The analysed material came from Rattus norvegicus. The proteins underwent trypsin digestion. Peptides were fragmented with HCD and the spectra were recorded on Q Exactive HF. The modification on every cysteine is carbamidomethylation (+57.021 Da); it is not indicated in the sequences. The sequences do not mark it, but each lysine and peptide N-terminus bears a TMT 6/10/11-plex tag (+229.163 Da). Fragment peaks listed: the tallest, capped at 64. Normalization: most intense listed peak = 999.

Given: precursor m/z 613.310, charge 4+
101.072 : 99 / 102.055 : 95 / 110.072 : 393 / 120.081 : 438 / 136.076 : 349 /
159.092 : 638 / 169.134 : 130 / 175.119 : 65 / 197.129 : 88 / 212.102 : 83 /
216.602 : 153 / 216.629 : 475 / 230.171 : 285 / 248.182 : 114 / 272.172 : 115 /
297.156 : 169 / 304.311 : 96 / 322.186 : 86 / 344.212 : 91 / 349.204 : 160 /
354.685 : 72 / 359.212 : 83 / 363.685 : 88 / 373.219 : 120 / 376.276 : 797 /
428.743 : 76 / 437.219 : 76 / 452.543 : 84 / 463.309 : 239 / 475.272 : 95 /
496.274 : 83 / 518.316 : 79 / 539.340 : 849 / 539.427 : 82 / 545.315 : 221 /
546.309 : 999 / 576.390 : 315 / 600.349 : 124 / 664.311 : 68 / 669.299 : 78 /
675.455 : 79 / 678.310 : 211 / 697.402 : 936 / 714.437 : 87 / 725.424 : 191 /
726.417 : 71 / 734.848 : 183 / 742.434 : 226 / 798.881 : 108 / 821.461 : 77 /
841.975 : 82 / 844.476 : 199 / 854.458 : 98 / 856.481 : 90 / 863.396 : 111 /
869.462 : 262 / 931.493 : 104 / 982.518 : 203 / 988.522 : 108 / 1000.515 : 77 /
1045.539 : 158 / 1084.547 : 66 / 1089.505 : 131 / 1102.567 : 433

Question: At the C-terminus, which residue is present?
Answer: The residue is lysine (K).

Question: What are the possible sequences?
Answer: EHTEFTDHELQEWYK
Conf.: 0.99

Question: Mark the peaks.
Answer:
101.072,immonium Q
102.055,immonium E
110.072,immonium H
120.081,immonium F
136.076,immonium Y
159.092,immonium W
230.171,whole tag
354.685,b4-H2O 2+
359.212,b1
363.685,b4 2+
376.276,y1
437.219,b5 2+
452.543,b9 3+
496.274,b2
539.340,y2
669.299,b9-H2O 2+
678.310,b9 2+
725.424,y3
734.848,b10 2+
798.881,b11 2+
854.458,y4
863.396,b12 2+
982.518,y5
1089.505,b7

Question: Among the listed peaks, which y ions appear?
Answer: y1, y2, y3, y4 and y5.

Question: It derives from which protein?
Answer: Hippocalcin-like protein 1 (Hpcal1, P62749), residues 18 to 32.

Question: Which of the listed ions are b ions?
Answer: b1, b2, b4, b5, b7, b9, b10, b11 and b12.

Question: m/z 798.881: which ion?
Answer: m/z 798.881 = b11 2+; the first 11 residues (EHTEFTDHELQ), charge 2+.